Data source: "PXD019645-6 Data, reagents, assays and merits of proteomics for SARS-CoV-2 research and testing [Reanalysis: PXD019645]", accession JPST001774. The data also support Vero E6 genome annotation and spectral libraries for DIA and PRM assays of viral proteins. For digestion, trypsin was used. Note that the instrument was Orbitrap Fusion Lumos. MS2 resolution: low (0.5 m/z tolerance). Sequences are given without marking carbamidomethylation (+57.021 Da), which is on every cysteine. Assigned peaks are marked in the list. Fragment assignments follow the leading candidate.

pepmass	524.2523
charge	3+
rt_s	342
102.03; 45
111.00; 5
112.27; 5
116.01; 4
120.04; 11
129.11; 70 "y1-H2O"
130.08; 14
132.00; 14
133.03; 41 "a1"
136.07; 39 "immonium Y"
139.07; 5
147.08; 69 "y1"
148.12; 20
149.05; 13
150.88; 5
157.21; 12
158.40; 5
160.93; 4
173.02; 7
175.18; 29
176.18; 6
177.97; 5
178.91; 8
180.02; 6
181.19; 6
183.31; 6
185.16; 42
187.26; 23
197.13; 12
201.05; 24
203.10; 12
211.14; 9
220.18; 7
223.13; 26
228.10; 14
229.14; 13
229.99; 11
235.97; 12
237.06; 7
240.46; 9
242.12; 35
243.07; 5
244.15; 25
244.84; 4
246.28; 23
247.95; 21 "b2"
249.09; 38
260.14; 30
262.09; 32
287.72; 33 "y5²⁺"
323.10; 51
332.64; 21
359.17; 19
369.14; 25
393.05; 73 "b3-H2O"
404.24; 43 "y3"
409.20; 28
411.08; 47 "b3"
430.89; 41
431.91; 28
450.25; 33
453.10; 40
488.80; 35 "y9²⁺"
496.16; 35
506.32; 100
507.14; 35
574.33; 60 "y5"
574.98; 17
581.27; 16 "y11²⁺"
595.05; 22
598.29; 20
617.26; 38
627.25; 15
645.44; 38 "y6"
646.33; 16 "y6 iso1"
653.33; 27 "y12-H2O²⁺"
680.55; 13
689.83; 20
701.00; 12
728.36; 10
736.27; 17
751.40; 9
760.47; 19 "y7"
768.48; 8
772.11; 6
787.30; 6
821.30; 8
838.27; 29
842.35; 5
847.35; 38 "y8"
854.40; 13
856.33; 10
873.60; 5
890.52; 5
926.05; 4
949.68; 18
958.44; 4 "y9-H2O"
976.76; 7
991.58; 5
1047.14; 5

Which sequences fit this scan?
CSYIAESDAAVKEK
Estimated probability: 0.99

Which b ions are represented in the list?
b2 and b3.